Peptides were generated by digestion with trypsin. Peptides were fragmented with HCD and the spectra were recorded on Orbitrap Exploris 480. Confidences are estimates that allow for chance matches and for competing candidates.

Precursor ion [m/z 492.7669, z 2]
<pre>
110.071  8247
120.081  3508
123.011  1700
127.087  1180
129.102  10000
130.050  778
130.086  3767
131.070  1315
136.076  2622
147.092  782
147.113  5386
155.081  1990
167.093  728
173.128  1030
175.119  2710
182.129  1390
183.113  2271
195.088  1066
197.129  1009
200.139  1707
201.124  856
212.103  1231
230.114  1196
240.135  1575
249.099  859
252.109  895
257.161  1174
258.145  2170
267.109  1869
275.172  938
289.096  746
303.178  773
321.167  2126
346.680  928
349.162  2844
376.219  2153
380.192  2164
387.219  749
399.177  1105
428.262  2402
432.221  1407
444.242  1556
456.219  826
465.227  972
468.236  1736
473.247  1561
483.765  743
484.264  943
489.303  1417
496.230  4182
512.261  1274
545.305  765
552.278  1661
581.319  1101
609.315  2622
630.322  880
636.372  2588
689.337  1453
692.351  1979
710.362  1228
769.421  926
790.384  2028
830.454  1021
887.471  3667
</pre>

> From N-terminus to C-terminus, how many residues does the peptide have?
Residue count: 9.

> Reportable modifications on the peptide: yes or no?
No, there is none to report.

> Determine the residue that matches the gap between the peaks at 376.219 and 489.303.
Here the gap is 113.084, a match for leucine or isoleucine (L/I) with its residue mass of 113.084.

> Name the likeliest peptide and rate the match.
{"PGGHFLTQK": "high"}

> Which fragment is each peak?
110.071: imm. H, 120.081: imm. F, 127.087: a_2, 129.102: y_1-H2O, 130.086: y_1-NH3, 147.113: y_1, 155.081: b_2, 167.093: internal GH-CO, 195.088: internal GH, 212.103: b_3, 230.114: internal TQ, 252.109: internal GGH, 257.161: y_2-H2O, 258.145: y_2-NH3, 275.172: y_2, 321.167: a_4, 346.680: b_7-H2O²⁺, 349.162: b_4, 376.219: y_3, 387.219: y_6²⁺, 399.177: internal GGHF, 444.242: y_8²⁺, 468.236: a_5, 483.765: precursor-H2O²⁺, 489.303: y_4, 496.230: b_5, 581.319: a_6, 609.315: b_6, 636.372: y_5, 692.351: b_7-H2O, 710.362: b_7, 830.454: y_7, 887.471: y_8

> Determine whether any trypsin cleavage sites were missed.
No, none.

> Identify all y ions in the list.
y1, y2, y3, y4, y5, y6, y7 and y8.

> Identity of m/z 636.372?
m/z: 636.372 | Ion: y_5 | Description: the last 5 residues (FLTQK), charge 1+

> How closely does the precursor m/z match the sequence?
Theoretical m/z 492.7667; mass error +0.4 ppm.